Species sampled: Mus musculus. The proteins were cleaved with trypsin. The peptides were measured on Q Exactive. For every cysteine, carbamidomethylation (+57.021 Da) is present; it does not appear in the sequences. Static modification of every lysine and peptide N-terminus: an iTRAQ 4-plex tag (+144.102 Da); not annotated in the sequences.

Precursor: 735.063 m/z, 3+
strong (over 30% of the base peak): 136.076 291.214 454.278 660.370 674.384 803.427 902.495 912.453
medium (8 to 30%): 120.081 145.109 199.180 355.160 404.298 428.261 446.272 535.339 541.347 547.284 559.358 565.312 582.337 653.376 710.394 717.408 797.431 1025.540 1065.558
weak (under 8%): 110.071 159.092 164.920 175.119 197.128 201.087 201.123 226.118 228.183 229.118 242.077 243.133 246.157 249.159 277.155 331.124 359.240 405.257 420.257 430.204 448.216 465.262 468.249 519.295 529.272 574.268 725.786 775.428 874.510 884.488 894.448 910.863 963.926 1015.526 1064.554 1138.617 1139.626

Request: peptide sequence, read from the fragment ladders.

The neutral mass is 2202.167 Da for the 3+ precursor at m/z 735.063.

Beginning at water plus a proton (19.018), read the y ions from the C-terminus:
y1 291.214: +272.196 = K(+144.10)
y2 454.278: +163.064 = Y
y3 582.337: +128.059 = Q
y4 653.376: +71.039 = A
y5 710.394: +57.018 = G
y6 797.431: +87.037 = S
y7 912.453: +115.022 = D
y8 1025.540: +113.087 = L/I
y9 1138.617: +113.077 = L/I
From the last y ion up to MH+: 1064.56 = a stretch that the mass alone does not identify

The b series is read from the N-terminus and starts from a proton (1.007):
b1 246.157: +245.150 = T with the terminal +144.10
b2 359.240: +113.083 = L/I
b3 446.272: +87.032 = S
b4 559.358: +113.086 = L/I
b5 674.384: +115.026 = D
b6 803.427: +129.043 = E
b7 902.495: +99.068 = V
b8 1065.558: +163.063 = Y

We match the spectrum to TLSLDEVYLIDSGAQYK, calculated mass 2202.166 Da. These steps cannot tell L from I.

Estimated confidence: 0.99
Matched peaks: [(291.21, "y_1"), (454.28, "y_2"), (582.34, "y_3"), (653.38, "y_4"), (710.39, "y_5"), (797.43, "y_6"), (912.45, "y_7"), (1025.54, "y_8"), (1138.62, "y_9"), (246.16, "b_1"), (359.24, "b_2"), (446.27, "b_3"), (559.36, "b_4"), (674.38, "b_5"), (803.43, "b_6"), (902.50, "b_7"), (1065.56, "b_8"), (565.31, "y_3-17"), (894.45, "y_7-18"), (448.22, "y_7-17^2"), (428.26, "b_3-18"), (541.35, "b_4-18"), (884.49, "b_7-18"), (775.43, "a_6"), (201.12, "int. LS"), (229.12, "int. LD"), (249.16, "int. YL-28"), (277.16, "int. YL"), (331.12, "int. DSGA"), (136.08, "imm(Y)"), (145.11, "whole tag")]